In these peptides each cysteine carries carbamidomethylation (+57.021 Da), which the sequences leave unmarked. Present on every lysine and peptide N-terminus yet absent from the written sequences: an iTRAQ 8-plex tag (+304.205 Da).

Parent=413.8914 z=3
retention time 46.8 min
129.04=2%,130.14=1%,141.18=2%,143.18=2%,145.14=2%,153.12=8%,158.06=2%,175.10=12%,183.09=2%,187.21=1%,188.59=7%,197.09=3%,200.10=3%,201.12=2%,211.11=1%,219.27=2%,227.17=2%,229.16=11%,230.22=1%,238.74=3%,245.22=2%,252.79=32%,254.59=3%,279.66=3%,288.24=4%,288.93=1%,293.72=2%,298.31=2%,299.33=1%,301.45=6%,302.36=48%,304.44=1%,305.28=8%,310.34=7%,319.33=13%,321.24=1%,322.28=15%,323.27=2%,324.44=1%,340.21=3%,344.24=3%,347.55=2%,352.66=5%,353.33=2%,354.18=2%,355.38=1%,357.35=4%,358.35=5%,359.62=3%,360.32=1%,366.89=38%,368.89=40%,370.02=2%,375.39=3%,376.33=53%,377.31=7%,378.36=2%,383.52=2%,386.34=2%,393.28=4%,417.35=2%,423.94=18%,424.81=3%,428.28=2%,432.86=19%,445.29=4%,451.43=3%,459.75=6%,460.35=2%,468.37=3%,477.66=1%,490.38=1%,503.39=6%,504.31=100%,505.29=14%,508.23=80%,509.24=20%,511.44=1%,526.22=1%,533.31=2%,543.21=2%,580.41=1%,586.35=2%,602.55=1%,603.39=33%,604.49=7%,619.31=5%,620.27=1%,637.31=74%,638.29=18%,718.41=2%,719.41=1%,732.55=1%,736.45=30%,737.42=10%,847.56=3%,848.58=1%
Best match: AQVEDAFR [99%]
Modified residues: only the fixed ones
Molecular formula: C47[13C]7H86N15[15N]O17
Share of listed intensity explained: 78%
From protein: Fatty acid synthase (Fasn, P12785)
Precursor neutral mass: 1238.652 Da
Stretches of unproven order: none
Peak identities:
| m/z | ion |
|---|---|
| 175.10 | y1 |
| 252.79 | b2 2+ |
| 302.36 | b3 2+ |
| 319.33 | y5 2+ |
| 322.28 | y2 |
| 366.89 | b4 2+ |
| 368.89 | y6 2+ |
| 376.33 | b1 |
| 377.31 | b1 isotope |
| 393.28 | y3 |
| 432.86 | y7 2+ |
| 459.75 | b6 2+ |
| 504.31 | b2 |
| 505.29 | b2 isotope |
| 508.23 | y4 |
| 509.24 | y4 isotope |
| 533.31 | b7 2+ |
| 586.35 | b3-NH3 |
| 603.39 | b3 |
| 604.49 | b3 isotope |
| 619.31 | y5-H2O |
| 620.27 | y5-H2O isotope |
| 637.31 | y5 |
| 638.29 | y5 isotope |
| 718.41 | y6-H2O |
| 719.41 | y6-H2O isotope |
| 736.45 | y6 |
| 737.42 | y6 isotope |
| 847.56 | b5 |
| 848.58 | b5 isotope |

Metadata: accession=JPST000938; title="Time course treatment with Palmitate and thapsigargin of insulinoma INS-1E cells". Taxon: Rattus rattus. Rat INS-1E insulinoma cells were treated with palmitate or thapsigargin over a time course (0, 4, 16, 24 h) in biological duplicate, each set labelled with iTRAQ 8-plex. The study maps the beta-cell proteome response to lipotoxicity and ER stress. Conditions of this sample: material: INS-1E insulinoma cells; strain: INS-1E. The protease here was trypsin. Acquisition details: instrument LTQ Orbitrap Velos, fragmentation CID. Fragment tolerance: 0.5 m/z.